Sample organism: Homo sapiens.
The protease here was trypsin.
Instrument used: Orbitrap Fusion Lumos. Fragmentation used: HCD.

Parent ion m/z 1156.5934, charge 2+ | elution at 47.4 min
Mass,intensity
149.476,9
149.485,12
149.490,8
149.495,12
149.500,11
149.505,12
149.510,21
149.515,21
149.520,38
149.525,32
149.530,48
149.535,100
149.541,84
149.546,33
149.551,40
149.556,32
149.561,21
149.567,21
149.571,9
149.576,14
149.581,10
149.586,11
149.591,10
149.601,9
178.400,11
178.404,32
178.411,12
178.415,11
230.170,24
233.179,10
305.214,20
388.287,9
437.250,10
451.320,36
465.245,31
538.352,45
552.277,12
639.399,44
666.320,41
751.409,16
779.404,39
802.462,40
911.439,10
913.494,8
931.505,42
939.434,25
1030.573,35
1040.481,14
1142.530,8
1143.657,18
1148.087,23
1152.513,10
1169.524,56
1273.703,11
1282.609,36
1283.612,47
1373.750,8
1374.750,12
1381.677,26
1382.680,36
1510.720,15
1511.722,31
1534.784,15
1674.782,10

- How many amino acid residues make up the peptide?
  Residue count: 14.

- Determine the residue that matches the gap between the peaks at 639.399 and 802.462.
  The gap is 163.063, which matches tyrosine (Y), residue mass 163.063.

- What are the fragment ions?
  y1 at 451.320, y2 at 538.352, y3 at 639.399, y4 at 802.462, y5 at 931.505, y6 at 1030.573, y7 at 1143.657, y9 at 1373.750, b1 at 465.245, b2 at 552.277, b3 at 666.320, b4 at 779.404, b5 at 939.434, b6 at 1040.481, b7 at 1169.524, b8 at 1282.609, b9 at 1381.677, b10 at 1510.720, y5-H2O at 913.494, a1 at 437.250, a4 at 751.409, a5 at 911.439, prec-NH3²⁺ at 1148.087, whole tag at 305.214, b8 iso1 at 1283.612, y9 iso1 at 1374.750, b9 iso1 at 1382.680

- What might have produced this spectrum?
  (+304.21)-C(+57.02)SNLC(+57.02)TEIVEYTSK(+304.21)
Match probability: 99%

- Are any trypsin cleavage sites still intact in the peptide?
  None present.

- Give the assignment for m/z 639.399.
  m/z 639.399 is assigned as y3, that is, the last 3 residues (TSK), charge 1+.